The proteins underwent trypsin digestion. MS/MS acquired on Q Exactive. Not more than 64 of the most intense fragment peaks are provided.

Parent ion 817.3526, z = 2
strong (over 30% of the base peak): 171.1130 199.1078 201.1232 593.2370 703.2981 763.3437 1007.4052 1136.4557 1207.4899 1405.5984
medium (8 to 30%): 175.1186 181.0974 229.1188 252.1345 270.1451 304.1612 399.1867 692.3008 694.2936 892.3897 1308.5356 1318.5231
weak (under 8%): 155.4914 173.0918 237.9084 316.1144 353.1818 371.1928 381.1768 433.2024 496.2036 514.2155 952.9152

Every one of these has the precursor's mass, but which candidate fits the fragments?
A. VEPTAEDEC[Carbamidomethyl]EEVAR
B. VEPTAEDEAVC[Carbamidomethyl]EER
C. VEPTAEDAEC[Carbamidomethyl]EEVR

B, namely VEPTAEDEAVC[Carbamidomethyl]EER. Matched b and y ions: 10 for A, 14 for B and 10 for C.

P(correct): 99%
Explained peaks: 703.2981 [y12++]; 1207.4899 [y10]; 1007.4052 [y8]; 1136.4557 [y9]; 201.1232 [a2]; 1405.5984 [y12]; 171.1130 [internal-AV]; 199.1078 [internal-PT]; 593.2370 [y4]; 763.3437 [y6]; 892.3897 [y7]; 1308.5356 [y11]; 252.1345 [internal-PTA-H2O]; 692.3008 [y5]; 229.1188 [b2]; 399.1867 [internal-EPTA]; 304.1612 [y2]; 181.0974 [internal-PT-H2O]; 270.1451 [internal-PTA]; 175.1186 [y1]; 694.2936 [y12-H2O++]; 514.2155 [internal-PTAED]; 316.1144 [internal-AED]; 433.2024 [y3]; 173.0918 [internal-TA]